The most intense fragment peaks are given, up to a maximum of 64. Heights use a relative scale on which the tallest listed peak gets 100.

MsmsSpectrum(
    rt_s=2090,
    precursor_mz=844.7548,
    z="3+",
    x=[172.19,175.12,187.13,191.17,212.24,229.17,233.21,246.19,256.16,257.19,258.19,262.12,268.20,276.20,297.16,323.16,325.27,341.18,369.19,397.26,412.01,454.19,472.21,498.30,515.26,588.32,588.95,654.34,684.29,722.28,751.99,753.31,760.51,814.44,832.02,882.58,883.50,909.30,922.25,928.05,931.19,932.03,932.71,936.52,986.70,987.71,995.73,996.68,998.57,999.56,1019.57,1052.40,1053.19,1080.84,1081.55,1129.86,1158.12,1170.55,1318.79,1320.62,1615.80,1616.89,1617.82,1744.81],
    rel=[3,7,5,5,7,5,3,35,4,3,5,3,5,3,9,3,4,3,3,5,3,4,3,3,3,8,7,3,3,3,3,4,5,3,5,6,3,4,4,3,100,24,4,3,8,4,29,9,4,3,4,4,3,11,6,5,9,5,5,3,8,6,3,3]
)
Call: AFGPGLEPTGCIVDRPAEFTIDAR, probability 99%
Molecular formula: C112H174N30O35S
Calculated monoisotopic mass: 2531.2479 Da
Error: -2.1 ppm
Intensity explained: 52%
Cleavages seen: 12 of 23
Residues the ladder does not order: A1-G3, G5-L6, G10-C11, I12-D14, P16-E18, F19-D22
Interpreted peaks: 175.12: y1, 191.17: a2, 229.17: y2-NH3, 246.19: y2, 258.19: b3-H2O, 276.20: b3, 588.32: y10++, 654.34: b7-H2O, 722.28: y6, 751.99: y13++, 832.02: y15++, 882.58: y16++, 931.19: y17++, 986.70: y18-H2O++, 995.73: y18++, 1019.57: y9, 1080.84: y20++

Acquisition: The sample is from Mus musculus. Sample conditions: material: pancreatic cancer cells; genotype: wild type (parental); extract: cell surface biotinylation enrichment. Proteolysis: trypsin. Acquisition details: instrument Orbitrap Fusion Lumos, fragmentation HCD. Low-resolution MS/MS; allow 0.5 m/z on fragment masses.